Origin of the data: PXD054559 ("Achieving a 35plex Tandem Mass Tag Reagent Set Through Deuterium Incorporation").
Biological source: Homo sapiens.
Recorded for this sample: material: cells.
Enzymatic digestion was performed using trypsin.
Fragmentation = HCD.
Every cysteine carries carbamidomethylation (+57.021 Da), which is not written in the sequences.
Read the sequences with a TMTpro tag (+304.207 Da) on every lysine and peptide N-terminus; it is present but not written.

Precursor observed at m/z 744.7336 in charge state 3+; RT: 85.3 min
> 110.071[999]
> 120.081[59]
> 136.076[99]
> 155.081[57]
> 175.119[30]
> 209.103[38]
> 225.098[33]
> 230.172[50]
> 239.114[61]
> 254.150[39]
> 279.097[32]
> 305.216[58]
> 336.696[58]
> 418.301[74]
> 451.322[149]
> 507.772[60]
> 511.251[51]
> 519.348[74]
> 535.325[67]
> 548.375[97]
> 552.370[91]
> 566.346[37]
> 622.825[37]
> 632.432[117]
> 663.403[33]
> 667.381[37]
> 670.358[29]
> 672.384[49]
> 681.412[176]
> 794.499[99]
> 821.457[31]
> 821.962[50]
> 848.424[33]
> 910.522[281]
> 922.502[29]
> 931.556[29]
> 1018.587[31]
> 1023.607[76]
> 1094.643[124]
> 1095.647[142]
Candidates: {"MVHVQDFTAFWDK": 0.90}
Molecular formula: C92[13C]14H156N20[15N]4O26S | Monoisotopic mass: 2231.1694 Da | Precursor mass error: +4.3 ppm | Intensity explained: 42% | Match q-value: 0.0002 | Source protein: ATP-binding cassette sub-family C member 4 (ABCC4, O15439) | Protein's organism: Homo sapiens | Neutral mass: 2231.179 Da
Identified fragments: 110.071 imm(H), 451.322 y1, 535.325 b2, 507.772 b6^2+, 120.081 imm(F), 336.696 b3^2+, 305.216 whole tag, 672.384 b3, 566.346 y2, 622.825 b8-18^2+